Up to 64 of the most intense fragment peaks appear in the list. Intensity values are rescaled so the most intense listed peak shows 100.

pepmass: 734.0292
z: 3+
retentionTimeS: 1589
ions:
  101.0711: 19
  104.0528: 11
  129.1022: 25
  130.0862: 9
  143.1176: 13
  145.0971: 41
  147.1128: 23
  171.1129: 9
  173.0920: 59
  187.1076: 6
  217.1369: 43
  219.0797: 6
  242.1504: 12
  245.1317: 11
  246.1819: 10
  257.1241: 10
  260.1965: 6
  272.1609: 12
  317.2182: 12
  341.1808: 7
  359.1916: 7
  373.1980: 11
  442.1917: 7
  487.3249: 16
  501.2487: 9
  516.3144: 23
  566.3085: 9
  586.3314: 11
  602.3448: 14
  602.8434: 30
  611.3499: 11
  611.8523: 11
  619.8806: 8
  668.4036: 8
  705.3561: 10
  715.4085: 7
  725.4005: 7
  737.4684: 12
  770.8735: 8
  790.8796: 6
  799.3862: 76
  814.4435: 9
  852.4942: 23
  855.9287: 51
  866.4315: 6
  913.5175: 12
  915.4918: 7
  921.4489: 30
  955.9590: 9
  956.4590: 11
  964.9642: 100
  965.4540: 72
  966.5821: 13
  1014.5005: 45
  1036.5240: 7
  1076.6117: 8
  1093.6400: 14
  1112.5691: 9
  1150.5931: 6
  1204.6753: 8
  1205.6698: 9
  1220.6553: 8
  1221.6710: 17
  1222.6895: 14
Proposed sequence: TAVSMLGMYDDRTKDAGQLK 0.99
Mods: none; Formula: C92H154N26O32S2; Matched intensity: 58%; Backbone bonds with an ion: 11 of 19; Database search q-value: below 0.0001; Species: Akkermansia muciniphila; Measured neutral mass: 2199.066 Da; Residues whose order the peaks leave open: T1-A2, Y9-D10, D11-D15, A16-Q18
Ions assigned:
964.96: y17^2+
799.39: y14^2+
173.09: b2
855.93: y15^2+
1014.50: y18^2+
145.10: a2
921.45: y16^2+
129.10: y1-H2O
516.31: y5
147.11: y1
101.07: immonium Q
143.12: internal-AV-CO
242.15: internal-QL
272.16: b3
956.46: y17-NH3^2+
104.05: immonium M
705.36: y12^2+
257.12: internal-AGQ
130.09: y1-NH3
171.11: internal-AV
566.31: y10^2+
955.96: y17-H2O^2+
770.87: y13^2+
341.18: b4-H2O
359.19: b4
260.20: y2
790.88: y14-NH3^2+
219.08: internal-SM
187.11: internal-VS
Likely interfering peptide: MIQQIDHIGIAVK, charge 2, m/z 733.41; its peaks: b2 245.13, y2 246.18, y3 317.22, y5 487.32, b4 501.25, y7 737.47, y8 852.49, b9 1036.52, y10 1093.64

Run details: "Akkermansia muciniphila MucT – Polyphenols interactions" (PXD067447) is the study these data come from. Sample: Akkermansia muciniphila ATCC BAA-835. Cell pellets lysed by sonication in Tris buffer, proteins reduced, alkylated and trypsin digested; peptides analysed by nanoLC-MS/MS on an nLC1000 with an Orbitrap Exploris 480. Sample details: strain: MucT (ATCC BAA-835); material: cells; medium: basal medium; treatment: vehicle control; time: 21 h. The sample was digested using trypsin. Fragmentation by HCD; spectra measured on Orbitrap Exploris 480.